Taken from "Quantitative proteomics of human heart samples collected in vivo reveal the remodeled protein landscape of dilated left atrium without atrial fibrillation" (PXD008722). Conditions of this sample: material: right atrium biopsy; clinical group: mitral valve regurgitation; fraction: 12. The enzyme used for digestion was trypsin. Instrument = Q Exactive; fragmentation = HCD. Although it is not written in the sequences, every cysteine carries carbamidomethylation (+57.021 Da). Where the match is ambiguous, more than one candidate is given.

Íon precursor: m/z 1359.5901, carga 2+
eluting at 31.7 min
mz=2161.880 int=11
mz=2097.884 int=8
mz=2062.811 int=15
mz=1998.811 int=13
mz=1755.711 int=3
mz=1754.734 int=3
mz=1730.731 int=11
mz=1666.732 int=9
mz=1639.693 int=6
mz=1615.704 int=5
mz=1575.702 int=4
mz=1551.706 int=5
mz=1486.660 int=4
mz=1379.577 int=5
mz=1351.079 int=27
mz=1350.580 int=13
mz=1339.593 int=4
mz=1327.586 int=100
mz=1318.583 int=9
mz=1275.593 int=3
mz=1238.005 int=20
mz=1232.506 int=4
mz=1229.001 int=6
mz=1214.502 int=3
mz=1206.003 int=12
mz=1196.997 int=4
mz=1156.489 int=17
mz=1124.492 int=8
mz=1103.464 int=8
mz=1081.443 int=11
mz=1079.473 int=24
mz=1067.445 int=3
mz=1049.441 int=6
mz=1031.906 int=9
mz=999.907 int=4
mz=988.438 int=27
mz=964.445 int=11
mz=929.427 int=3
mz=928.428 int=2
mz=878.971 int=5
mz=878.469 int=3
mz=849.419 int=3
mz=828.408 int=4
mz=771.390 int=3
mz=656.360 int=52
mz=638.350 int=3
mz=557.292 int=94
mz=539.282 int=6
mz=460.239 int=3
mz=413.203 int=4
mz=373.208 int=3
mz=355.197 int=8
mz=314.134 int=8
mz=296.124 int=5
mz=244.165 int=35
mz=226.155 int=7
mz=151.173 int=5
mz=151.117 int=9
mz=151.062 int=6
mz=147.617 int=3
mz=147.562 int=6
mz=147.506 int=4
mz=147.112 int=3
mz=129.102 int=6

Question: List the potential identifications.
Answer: YKDSAQRDDM[Oxidation]IFEDCGDVPSEPK
Certainty: very high, 99%

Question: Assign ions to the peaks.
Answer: 129.10 y1-H2O, 147.11 y1, 226.16 y2-H2O, 244.17 y2, 296.12 internal-PSE-H2O, 314.13 internal-PSE, 355.20 y3-H2O, 373.21 y3, 413.20 internal-VPSE, 460.24 y4, 539.28 y5-H2O, 557.29 y5, 638.35 y6-H2O, 656.36 y6, 771.39 y7, 828.41 y8, 849.42 b7, 964.45 b8, 988.44 y9, 1031.91 b17²⁺, 1079.47 b9, 1081.44 b18²⁺, 1103.46 y10, 1124.49 y20-CH4SO²⁺, 1156.49 y20²⁺, 1214.50 y11-H2O, 1229.00 b21-H2O²⁺, 1232.51 y11, 1238.01 b21²⁺, 1275.59 b11-CH4SO, 1327.59 precursor-CH4SO²⁺, 1339.59 b11, 1350.58 precursor-H2O²⁺, 1351.08 precursor-NH3²⁺, 1379.58 y12, 1486.66 b12, 1551.71 b13-CH4SO, 1575.70 y14-CH4SO, 1615.70 b13, 1639.69 y14, 1666.73 b14-CH4SO, 1730.73 b14, 1754.73 y15, 1998.81 b17-CH4SO, 2062.81 b17, 2097.88 b18-CH4SO, 2161.88 b18